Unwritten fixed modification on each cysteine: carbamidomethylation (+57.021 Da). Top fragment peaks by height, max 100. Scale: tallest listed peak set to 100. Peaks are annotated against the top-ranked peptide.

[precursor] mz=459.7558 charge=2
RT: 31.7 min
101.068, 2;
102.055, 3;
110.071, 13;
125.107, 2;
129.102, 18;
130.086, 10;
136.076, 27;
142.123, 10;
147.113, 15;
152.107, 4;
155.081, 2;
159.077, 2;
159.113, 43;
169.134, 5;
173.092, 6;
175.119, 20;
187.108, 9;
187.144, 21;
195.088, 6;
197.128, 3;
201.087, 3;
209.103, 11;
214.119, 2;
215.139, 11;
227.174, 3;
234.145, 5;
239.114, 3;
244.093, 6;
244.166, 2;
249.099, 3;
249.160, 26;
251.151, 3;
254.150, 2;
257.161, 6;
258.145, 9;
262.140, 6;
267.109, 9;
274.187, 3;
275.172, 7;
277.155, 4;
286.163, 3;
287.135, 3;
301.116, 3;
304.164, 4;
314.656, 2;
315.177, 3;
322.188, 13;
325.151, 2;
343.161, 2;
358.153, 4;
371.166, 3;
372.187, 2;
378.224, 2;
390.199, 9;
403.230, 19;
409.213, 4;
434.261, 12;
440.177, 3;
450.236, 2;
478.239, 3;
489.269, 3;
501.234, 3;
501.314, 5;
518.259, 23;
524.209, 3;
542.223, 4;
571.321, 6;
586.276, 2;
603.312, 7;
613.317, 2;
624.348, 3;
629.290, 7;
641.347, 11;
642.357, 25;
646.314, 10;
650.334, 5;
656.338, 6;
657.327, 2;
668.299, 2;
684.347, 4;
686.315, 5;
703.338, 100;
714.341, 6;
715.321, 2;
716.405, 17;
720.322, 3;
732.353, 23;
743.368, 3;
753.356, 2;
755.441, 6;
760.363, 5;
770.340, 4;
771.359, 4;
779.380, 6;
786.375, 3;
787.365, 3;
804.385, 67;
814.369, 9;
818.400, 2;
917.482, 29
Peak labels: 110.071: Imm-H; 129.102: y1-H2O; 130.086: y1-NH3; 136.076: Imm-Y; 147.113: y1; 234.145: y2; 249.160: a2; 277.155: b2; 286.163: y5^2; 378.224: y7^2; 434.261: y4; 571.321: y5; 624.348: y6-H2O; 642.357: y6; 755.441: y7
Match: YIAHISSK
Certainty: 99%
Competing matches: none
Modified residues: none | Molecular formula: C42H67N11O12 | Calculated mass: 917.4971 Da | Intensity explained: 20% | Backbone bonds with an ion: 6 of 7 | Protein: Peptidase S1 domain-containing protein (g.13647, A0A1B6EV87)
Looks chimeric with: LTGQDVER (2+, m/z 459.24): 175.119: y1; 215.139: b2; 304.164: y2; 403.230: y3; 518.259: y4; 646.314: y5; 703.338: y6; 804.385: y7

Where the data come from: Sample conditions: organism: Cuerna striata; material: spermatostyles (pooled from several males); extract: SDS-PAGE gel slice, in-gel tryptic digest; fraction: gel slice 2. Proteolysis was carried out with trypsin. The instrument used was Orbitrap Fusion Lumos.